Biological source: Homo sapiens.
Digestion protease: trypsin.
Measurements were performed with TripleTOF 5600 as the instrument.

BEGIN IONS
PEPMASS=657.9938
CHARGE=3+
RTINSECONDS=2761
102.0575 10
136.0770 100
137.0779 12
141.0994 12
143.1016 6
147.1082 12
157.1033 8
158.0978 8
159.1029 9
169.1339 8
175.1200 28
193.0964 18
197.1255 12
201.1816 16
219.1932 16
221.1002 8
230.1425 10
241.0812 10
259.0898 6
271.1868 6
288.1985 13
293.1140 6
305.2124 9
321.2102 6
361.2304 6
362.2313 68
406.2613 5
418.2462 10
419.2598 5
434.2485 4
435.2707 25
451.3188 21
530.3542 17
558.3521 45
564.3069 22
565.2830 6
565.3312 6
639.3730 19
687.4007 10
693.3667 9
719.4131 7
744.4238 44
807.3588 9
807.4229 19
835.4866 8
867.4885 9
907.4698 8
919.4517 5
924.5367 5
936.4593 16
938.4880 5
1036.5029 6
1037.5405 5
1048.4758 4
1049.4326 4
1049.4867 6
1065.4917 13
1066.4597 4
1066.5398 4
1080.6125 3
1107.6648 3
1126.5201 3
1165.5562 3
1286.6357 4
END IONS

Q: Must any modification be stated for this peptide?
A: Yes, modified as follows: an iTRAQ 8-plex tag on the N-terminus.

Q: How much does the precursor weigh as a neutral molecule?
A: The calculation (m/z − 1.00728) × 3 returns 1970.960 Da.

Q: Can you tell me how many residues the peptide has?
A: Peptide length = 14 residues.

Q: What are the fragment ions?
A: 136.08 imm. Y, 362.23 b1, 558.35 b3, 744.42 b5, 175.12 y1, 435.27 y3, 564.31 y4, 530.35 a3, 936.46 y7, 288.20 y2, 1065.49 y8, 241.08 internal-EE-H2O, 418.25 y3-NH3, 687.40 b4, 305.21 tag ion, 693.37 y5, 907.47 b6, 259.09 internal-EE, 293.11 internal-YE, 1048.48 y8-NH3, 1165.56 b8

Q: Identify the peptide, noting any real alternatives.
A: (itraq8)-GPVEGYEENEEFLR [0.99]

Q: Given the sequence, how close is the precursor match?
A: A theoretical m/z of 657.9916 puts the error at +3.4 ppm.

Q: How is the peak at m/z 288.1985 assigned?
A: The peak at m/z 288.1985 is y2: the last 2 residues (LR), charge 1+.

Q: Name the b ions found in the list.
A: b1, b3, b4, b5, b6 and b8.

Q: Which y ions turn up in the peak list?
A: y1, y2, y3, y4, y5, y7 and y8.